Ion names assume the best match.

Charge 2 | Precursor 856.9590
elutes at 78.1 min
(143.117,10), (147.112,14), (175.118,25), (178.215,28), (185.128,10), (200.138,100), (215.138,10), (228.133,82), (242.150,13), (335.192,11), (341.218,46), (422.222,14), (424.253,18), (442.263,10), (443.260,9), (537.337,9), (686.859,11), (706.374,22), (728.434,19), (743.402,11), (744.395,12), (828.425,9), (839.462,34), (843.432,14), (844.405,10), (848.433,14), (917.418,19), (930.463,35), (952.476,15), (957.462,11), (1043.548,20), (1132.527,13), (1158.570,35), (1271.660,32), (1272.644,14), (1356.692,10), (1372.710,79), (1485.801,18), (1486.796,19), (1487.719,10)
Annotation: y1 at 147.112, y3 at 335.192, y4 at 422.222, y7 at 706.374, y8 at 843.432, y9 at 930.463, y10 at 1043.548, y11 at 1158.570, y12 at 1271.660, y13 at 1372.710, y13^2+ at 686.859, y14 at 1485.801, y14^2+ at 743.402, b2 at 228.133, b3 at 341.218, b4 at 442.263, b4-H2O at 424.253, b5-H2O at 537.337, a2 at 200.138, precursor-NH3^2+ at 848.433, IT internal at 215.138, y14 13C at 1486.796
ID: NLITLDLSHNGLSSTK
Confidence: 0.99
Next best: n/a
Modified residues: none; Chemical formula: C73H125N21O26; Theoretical neutral mass: 1711.9105 Da; Precursor error: -4.1 ppm; Intensity explained: 70%; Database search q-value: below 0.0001; Source protein: Toll-like receptor 3 (TLR3, O15455); Residues: 148-163; Species: Homo sapiens; Measured neutral mass: 1711.903 Da; Order not shown by the fragments: N1-L2, N10-L12, S14-T15

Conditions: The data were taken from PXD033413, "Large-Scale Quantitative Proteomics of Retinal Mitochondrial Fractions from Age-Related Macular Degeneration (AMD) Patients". In terms of species, the sample is from Homo sapiens. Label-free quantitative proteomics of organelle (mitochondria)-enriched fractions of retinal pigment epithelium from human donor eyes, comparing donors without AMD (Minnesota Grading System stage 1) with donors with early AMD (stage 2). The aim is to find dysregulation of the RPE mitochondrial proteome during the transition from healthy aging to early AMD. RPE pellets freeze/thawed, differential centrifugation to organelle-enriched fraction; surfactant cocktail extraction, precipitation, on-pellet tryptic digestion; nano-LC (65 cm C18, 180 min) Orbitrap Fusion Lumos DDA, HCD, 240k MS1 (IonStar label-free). Recorded for this sample: material: retinal pigment epithelium, organelle-enriched fraction; clinical group: early AMD (Minnesota Grading System stage 2). Proteins were subjected to digestion with trypsin. Source instrument: Orbitrap Fusion Lumos.